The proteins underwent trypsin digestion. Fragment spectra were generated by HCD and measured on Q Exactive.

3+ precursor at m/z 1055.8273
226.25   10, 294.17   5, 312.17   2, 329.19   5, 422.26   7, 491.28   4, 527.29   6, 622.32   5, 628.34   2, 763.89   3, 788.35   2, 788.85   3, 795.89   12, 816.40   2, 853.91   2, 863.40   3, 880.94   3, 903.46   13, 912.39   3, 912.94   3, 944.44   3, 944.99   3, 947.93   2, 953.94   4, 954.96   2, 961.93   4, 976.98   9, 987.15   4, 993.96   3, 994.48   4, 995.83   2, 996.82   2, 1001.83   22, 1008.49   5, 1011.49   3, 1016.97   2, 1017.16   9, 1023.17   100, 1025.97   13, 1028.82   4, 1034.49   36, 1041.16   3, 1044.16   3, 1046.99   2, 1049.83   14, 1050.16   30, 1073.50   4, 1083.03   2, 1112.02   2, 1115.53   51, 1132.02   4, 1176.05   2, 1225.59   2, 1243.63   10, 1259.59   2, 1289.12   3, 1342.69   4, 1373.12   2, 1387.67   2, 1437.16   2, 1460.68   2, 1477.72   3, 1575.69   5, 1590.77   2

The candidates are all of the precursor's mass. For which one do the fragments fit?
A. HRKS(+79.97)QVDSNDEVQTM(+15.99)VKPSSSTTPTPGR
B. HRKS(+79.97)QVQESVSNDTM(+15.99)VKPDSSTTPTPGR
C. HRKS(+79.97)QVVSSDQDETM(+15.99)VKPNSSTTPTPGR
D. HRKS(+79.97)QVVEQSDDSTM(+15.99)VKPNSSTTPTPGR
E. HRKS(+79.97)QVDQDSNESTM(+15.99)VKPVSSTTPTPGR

B
Totals of matched b and y ions: 9 for A, 26 for B, 10 for C, 12 for D and 9 for E.

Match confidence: very strong
Assigned peaks:
294.17 b2
312.17 y3-NH3
329.19 y3
422.26 b3
491.28 b4-H3PO4
527.29 y5
622.32 y12 2+
628.34 y6
763.89 y15-CH4SO 2+
788.35 b13 2+
788.85 b13 2+ 13C
795.89 y15 2+
816.40 b6
863.40 b15-H3PO4 2+
903.46 y9
912.39 b15 2+
912.94 b16-H3PO4 2+
944.44 b7
953.94 y18 2+
961.93 b16 2+
976.98 b17-H3PO4 2+
994.48 y19-H2O 2+
1016.97 b17-H2O 2+
1023.17 parent-H3PO4 3+
1025.97 b17 2+
1034.49 parent-CH4SO 3+
1046.99 y20 2+
1049.83 parent-H2O 3+
1050.16 parent-NH3 3+
1073.50 b8
1083.03 b19-H3PO4 2+
1115.53 y11
1132.02 b19 2+
1225.59 y12-H2O
1243.63 y12
1259.59 b10
1289.12 y24 2+
1342.69 y13
1387.67 y26-H3PO4 2+
1460.68 b12
1477.72 b13-H3PO4
1575.69 b13
1590.77 y15